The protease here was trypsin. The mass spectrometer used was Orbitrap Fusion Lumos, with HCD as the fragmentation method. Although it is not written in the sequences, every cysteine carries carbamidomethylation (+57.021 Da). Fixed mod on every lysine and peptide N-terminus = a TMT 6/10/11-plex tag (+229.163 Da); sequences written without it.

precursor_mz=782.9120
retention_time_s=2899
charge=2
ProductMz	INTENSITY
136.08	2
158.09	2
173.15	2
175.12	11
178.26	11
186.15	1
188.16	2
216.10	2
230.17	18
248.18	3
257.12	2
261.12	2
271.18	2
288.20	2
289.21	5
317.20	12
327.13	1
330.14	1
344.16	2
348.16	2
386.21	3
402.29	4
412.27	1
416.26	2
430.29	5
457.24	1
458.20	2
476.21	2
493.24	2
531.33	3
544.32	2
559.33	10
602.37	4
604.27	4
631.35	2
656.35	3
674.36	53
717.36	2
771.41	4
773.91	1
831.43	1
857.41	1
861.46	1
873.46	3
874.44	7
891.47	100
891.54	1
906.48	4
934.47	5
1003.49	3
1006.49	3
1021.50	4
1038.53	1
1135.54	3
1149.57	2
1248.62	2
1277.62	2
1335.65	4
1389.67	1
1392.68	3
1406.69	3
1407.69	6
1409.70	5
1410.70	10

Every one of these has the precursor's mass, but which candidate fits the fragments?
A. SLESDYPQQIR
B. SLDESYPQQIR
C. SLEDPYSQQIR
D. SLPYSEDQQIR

SLEDPYSQQIR, candidate C.

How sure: 99%
Annotated peaks:
* 175.12 = y1+
* 288.20 = y2+
* 416.26 = y3+
* 544.32 = y4+
* 631.35 = y5+
* 891.47 = y7+
* 1006.49 = y8+
* 1135.54 = y9+
* 1248.62 = y10+
* 317.20 = b1+
* 430.29 = b2+
* 559.33 = b3+
* 674.36 = b4+
* 771.41 = b5+
* 934.47 = b6+
* 1021.50 = b7+
* 1149.57 = b8+
* 1277.62 = b9+
* 158.09 = y1-NH3+
* 271.18 = y2-NH3+
* 873.46 = y7-H2O+
* 874.44 = y7-NH3+
* 412.27 = b2-H2O+
* 656.35 = b4-H2O+
* 1003.49 = b7-H2O+
* 289.21 = a1+
* 402.29 = a2+
* 531.33 = a3+
* 906.48 = a6+
* 773.91 = precursor-H2O++
* 216.10 = internal-SQ
* 257.12 = internal-QQ
* 261.12 = internal-PY
* 330.14 = internal-PYS-H2O
* 344.16 = internal-SQQ
* 348.16 = internal-PYS
* 457.24 = internal-SQQI
* 476.21 = internal-PYSQ
* 604.27 = internal-PYSQQ
* 717.36 = internal-PYSQQI
* 136.08 = immonium Y
* 230.17 = intact tag